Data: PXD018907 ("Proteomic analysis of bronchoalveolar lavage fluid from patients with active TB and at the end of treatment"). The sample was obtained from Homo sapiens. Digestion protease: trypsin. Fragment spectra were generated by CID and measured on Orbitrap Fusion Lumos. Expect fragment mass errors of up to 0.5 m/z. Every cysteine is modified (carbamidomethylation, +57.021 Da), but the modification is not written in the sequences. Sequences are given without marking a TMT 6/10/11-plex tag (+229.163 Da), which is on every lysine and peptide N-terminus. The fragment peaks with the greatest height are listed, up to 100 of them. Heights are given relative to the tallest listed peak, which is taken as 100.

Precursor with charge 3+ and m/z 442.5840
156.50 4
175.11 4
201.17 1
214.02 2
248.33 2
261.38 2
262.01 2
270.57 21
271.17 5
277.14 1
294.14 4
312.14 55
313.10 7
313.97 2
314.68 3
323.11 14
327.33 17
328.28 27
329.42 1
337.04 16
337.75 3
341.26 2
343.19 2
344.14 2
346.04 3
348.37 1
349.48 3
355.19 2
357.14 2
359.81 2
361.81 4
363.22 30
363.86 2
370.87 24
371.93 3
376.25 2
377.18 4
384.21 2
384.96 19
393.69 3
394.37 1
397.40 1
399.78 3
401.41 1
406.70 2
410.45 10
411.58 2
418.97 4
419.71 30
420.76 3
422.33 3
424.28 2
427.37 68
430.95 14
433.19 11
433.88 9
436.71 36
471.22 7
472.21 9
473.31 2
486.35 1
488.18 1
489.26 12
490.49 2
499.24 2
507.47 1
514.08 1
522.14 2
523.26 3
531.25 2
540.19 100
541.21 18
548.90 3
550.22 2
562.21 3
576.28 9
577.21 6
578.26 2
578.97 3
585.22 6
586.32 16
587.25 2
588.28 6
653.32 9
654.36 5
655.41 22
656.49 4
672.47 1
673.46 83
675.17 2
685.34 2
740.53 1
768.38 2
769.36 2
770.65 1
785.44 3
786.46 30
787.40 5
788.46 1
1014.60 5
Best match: LENSLLDHR
Confidence: high
Mods: only the fixed ones
Theoretical neutral mass: 1324.7302 Da
Share of listed intensity explained: 68%
Organism: Homo sapiens
Order not shown by the fragments: L6-D7
Peaks accounted for:
* 175.11 = y1 +R
* 312.14 = y2 +H
* 540.19 = y4 +LD
* 270.57 = y4^2
* 653.32 = y5 +L
* 327.33 = y5^2
* 370.87 = y6^2 +S
* 343.19 = b1 +L
* 472.21 = b2 +E
* 586.32 = b3 +N
* 673.46 = b4 +S
* 337.04 = b4^2
* 786.46 = b5 +L
* 393.69 = b5^2
* 1014.60 = b7 +LD
* 576.28 = b8^2 +H
* 523.26 = y4-NH3
* 655.41 = b4-H2O
* 328.28 = b4-H2O^2
* 768.38 = b5-H2O
* 384.96 = b5-H2O^2
* 427.37 = y3 or y7^2
* 436.71 = parent-H2O^3
* 473.31 = b2+i
* 541.21 = y4+i
* 587.25 = b3+i
* 654.36 = y5+i
* 656.49 = b4-H2O+i
* 787.40 = b5+i